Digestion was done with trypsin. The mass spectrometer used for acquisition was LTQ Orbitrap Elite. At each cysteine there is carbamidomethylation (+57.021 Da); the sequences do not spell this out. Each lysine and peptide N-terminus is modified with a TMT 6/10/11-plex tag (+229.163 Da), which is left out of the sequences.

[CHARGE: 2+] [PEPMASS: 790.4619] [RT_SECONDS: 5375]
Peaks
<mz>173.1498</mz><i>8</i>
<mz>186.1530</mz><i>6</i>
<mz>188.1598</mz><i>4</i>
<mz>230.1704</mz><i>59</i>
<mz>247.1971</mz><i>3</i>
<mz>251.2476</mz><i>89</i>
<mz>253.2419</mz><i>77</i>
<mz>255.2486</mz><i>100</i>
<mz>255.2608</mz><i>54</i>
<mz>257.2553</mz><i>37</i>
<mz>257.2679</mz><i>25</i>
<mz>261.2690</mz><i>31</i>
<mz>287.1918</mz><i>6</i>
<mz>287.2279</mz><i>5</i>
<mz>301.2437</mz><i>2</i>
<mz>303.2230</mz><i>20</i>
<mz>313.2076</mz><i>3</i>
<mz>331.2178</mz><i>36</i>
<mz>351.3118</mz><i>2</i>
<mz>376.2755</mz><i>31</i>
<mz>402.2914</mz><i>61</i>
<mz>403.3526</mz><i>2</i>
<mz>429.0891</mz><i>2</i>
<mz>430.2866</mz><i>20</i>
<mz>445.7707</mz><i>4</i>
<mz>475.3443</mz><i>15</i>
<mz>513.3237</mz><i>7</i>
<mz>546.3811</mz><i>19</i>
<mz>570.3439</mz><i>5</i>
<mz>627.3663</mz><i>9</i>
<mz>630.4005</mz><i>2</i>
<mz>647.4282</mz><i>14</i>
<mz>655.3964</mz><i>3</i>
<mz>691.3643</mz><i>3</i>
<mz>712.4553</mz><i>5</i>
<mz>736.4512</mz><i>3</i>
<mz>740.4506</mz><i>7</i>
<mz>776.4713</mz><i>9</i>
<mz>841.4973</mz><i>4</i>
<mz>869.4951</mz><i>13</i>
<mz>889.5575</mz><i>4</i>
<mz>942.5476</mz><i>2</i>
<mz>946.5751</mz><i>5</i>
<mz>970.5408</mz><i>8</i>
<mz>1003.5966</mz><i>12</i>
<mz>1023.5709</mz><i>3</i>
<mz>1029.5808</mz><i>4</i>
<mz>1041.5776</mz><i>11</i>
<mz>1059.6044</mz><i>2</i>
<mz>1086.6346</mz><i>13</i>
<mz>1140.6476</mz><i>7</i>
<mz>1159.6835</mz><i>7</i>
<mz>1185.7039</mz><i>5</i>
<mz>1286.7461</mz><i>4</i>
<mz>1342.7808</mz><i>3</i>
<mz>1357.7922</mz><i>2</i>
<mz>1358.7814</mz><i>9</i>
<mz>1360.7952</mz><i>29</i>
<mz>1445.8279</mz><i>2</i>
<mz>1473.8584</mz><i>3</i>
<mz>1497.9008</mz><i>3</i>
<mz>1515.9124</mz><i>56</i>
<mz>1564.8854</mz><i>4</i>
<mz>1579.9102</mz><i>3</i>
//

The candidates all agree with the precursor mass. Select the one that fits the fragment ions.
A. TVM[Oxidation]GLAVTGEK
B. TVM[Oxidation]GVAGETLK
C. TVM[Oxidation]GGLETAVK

C, sequence TVM[Oxidation]GGLETAVK. The number of matched b and y ions is 5 for A, 6 for B and 11 for C.

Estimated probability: 99%
Ions assigned:
- 402.29: a2
- 230.17: whole tag
- 331.22: b1
- 376.28: y1
- 303.22: a1
- 430.29: b2
- 546.38: y3
- 475.34: y2
- 647.43: y4
- 1086.63: y9-CH4SO
- 869.50: b7-CH4SO
- 1003.60: y8
- 1041.58: b9-CH4SO
- 776.47: y5
- 627.37: b5-CH4SO
- 970.54: b8-CH4SO
- 740.45: b6-CH4SO
- 1140.65: b10-CH4SO
- 513.32: b3-CH4SO
- 946.58: y7
- 1185.70: y10-CH4SO
- 570.34: b4-CH4SO
- 889.56: y6
- 1579.91: parent
- 691.36: b5
- 630.40: y4-NH3